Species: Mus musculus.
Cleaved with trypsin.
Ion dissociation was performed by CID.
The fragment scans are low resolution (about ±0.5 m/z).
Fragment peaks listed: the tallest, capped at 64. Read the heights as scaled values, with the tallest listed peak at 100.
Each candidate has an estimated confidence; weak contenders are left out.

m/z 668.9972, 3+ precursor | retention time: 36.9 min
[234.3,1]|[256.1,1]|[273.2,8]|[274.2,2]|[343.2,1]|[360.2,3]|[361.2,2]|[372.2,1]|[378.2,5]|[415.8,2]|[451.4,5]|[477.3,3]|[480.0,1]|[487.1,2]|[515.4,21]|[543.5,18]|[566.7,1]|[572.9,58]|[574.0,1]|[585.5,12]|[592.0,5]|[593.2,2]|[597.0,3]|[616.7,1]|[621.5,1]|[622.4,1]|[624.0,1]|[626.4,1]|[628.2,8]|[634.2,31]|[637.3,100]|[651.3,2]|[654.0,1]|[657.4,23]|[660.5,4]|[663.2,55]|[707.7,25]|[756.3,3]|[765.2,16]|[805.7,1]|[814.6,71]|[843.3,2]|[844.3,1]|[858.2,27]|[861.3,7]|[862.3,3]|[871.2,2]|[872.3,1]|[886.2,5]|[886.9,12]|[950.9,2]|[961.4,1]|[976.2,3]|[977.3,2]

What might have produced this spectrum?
{"(+229.16)-RAQTGSAGADPTADVSGQS": "firm, 99%"}

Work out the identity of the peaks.
273.2 → y3-H2O
360.2 → y4-H2O
378.2 → y4
415.8 → b6 2+
451.4 → b7 2+
477.3 → y5
515.4 → b9 2+
572.9 → b10 2+
585.5 → b3
592.0 → y6
593.2 → y6 iso1
707.7 → b13 2+
765.2 → b14 2+
814.6 → b15 2+
858.2 → b16 2+
861.3 → y9
862.3 → y9 iso1
886.9 → b17 2+
976.2 → y10
977.3 → y10 iso1

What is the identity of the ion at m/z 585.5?
m/z 585.5 is b3: the first 3 residues (RAQ), charge 1+.

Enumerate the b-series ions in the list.
b3, b6, b7, b9, b10, b13, b14, b15, b16 and b17.

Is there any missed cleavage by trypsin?
1, after R1.

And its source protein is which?
CLIP-associating protein 2 (Clasp2, Q8BRT1), residues 1268 to 1286.